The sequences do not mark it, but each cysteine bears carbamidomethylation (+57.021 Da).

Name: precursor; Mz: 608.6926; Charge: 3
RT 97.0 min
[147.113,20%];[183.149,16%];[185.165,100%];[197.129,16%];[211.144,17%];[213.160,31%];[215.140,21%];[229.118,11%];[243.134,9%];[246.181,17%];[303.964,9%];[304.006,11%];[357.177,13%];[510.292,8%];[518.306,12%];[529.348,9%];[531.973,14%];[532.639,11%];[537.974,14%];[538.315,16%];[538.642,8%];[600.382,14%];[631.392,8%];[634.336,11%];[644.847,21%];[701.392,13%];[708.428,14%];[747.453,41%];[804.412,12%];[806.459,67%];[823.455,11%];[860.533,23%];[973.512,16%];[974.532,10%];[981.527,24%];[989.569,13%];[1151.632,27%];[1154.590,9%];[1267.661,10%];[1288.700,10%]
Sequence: VLPILHGLGTDSYLVVK (confident)
Modified residues: none | Molecular formula: C86H142N20O23 | Explained intensity: 57% | Backbone bonds with an ion: 9 of 16 | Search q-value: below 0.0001 | Protein match: Arf-GAP with Rho-GAP domain, ANK repeat and PH domain-containing protein 1 (ARAP1, A0AAA9SWJ0) | Neutral mass: 1823.056 Da | Residues the ladder does not order: V1-L2, P3-I4, G7-L8, G9-T10, S12-V15
Ion assignments: 147.113 y1; 246.181 y2; 708.428 y6; 823.455 y7; 981.527 y9; 1151.632 y11; 1288.700 y12; 644.847 y12²⁺; 701.392 y13²⁺; 806.459 y15²⁺; 537.974 y15³⁺; 213.160 b2; 185.165 a2; 183.149 int(LP-CO); 211.144 int(LP); 518.306 int(PILHG); 631.392 int(PILHGL)

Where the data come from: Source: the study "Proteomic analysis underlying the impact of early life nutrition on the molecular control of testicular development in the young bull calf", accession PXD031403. In terms of species, the sample is from Bos taurus. Sample conditions: material: testes parenchyma. The proteins were cleaved with trypsin. Mass spectrometer Q Exactive, fragmentation HCD.